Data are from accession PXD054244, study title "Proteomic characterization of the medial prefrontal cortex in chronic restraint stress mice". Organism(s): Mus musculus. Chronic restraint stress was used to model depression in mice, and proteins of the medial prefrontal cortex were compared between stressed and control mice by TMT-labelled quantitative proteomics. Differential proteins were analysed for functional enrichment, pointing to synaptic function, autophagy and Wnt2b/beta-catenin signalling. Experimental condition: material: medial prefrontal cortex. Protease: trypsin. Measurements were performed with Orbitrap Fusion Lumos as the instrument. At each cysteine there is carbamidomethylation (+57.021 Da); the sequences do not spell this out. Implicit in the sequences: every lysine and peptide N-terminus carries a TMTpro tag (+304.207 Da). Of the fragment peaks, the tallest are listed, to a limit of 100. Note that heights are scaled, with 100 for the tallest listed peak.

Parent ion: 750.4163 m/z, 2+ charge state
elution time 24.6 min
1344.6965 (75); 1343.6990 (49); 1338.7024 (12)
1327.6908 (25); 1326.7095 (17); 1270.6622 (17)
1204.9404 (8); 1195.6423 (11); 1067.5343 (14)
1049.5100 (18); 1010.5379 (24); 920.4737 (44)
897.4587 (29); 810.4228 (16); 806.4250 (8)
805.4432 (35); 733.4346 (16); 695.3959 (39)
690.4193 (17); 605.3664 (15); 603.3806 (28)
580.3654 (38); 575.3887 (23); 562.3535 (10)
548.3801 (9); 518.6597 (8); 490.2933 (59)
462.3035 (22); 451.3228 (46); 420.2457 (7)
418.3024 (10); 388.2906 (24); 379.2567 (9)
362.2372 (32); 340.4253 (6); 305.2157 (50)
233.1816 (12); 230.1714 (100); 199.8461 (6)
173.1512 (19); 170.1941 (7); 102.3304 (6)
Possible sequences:
- GQLSDDEK	firm, 99%
Modified residues: only the fixed ones; Elemental formula: C51[13C]14H108N12[15N]4O23; Theoretical neutral mass: 1498.8124 Da; Error: +3.7 ppm; Protein's organism: Mus musculus; Residues the ladder does not order: none
Matched peaks:
- 305.22: intact tag
- 362.24: b1
- 451.32: y1
- 462.30: a2
- 490.29: b2
- 562.35: y2-H2O
- 575.39: a3
- 580.37: y2
- 603.38: b3
- 690.42: b4
- 695.40: y3
- 805.44: b5
- 810.42: y4
- 897.46: y5
- 920.47: b6
- 1010.54: y6
- 1049.51: b7